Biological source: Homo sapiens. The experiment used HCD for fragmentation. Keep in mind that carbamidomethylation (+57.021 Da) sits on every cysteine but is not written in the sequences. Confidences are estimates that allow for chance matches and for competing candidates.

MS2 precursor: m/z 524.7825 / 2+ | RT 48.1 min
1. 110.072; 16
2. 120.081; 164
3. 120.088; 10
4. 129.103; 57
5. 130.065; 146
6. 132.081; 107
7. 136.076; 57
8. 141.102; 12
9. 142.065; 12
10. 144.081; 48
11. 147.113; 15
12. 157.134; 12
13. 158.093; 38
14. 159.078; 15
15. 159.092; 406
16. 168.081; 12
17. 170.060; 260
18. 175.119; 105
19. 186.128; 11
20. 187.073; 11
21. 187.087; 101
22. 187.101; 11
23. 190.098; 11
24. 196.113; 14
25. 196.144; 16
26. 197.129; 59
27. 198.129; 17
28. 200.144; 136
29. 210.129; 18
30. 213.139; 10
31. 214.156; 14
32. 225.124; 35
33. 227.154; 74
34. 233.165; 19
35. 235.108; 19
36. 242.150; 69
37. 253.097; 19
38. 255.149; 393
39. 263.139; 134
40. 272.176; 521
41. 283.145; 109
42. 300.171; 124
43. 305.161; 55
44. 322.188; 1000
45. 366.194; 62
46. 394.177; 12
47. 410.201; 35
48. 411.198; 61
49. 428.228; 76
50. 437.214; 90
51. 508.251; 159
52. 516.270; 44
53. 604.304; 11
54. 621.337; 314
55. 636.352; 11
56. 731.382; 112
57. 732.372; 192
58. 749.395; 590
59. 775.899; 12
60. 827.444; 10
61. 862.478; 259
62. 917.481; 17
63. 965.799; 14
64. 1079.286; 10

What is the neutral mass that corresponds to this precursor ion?
It is 1047.550 Da, since (m/z − 1.00728) × 2 gives that value.

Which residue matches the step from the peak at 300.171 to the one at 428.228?
The peaks are 128.057 apart, matching glutamine (Q) with residue mass 128.059.

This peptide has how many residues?
8 residues.

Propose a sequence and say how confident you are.
WLQLADFR
Probability: 0.99

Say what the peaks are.
| m/z | ion |
|---|---|
| 175.119 | y1 |
| 322.188 | y2 |
| 437.214 | y3 |
| 508.251 | y4 |
| 621.337 | y5 |
| 749.395 | y6 |
| 862.478 | y7 |
| 300.171 | b2 |
| 428.228 | b3 |
| 158.093 | y1-NH3 |
| 305.161 | y2-NH3 |
| 604.304 | y5-NH3 |
| 731.382 | y6-H2O |
| 732.372 | y6-NH3 |
| 366.194 | y6-H2O^2 |
| 272.176 | a2 |
| 516.270 | precursor-NH3^2 |
| 159.078 | internal AD-CO |
| 187.073 | internal AD |
| 214.156 | internal LQ-CO |
| 242.150 | internal LQ |
| 120.081 | imm(F) |
| 159.092 | imm(W) |